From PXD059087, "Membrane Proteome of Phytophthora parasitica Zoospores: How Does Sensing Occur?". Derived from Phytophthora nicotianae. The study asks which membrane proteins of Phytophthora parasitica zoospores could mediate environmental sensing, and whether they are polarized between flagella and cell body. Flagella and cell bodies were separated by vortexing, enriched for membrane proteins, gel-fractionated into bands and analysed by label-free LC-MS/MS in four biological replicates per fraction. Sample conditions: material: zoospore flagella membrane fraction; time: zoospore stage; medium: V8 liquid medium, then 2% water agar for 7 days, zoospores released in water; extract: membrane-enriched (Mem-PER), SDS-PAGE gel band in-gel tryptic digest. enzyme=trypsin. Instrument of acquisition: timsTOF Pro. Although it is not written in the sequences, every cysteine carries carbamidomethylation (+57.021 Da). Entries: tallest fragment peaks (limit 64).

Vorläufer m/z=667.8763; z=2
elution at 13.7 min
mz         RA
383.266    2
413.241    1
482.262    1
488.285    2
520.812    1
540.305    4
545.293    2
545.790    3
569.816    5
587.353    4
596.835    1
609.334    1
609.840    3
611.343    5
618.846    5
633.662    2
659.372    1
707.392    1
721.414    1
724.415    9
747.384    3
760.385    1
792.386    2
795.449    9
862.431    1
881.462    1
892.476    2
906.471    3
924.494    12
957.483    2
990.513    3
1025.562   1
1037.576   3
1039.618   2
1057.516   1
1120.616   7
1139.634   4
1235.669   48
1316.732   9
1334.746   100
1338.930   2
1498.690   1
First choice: VPTLEAHVNQVK, high
Chemical formula: C59H99N17O18
Mass error: +2.0 ppm
Bonds covered: 9 of 11
Precursor neutral mass: 1333.738 Da
Order taken from the database: N9-Q10, V11-K12
Annotation:
  488.285 y4
  587.353 y5 +V
  724.415 y6 +H
  795.449 y7 +A
  924.494 y8 +E
  1037.576 y9 +L
  569.816 y10^2+ +T
  1235.669 y11 +P
  540.305 b5
  611.343 b6 +A
  545.293 b10^2+
  707.392 y6-NH3
  1120.616 y10-H2O
  609.334 y11-H2O^2+
  1334.746 precursor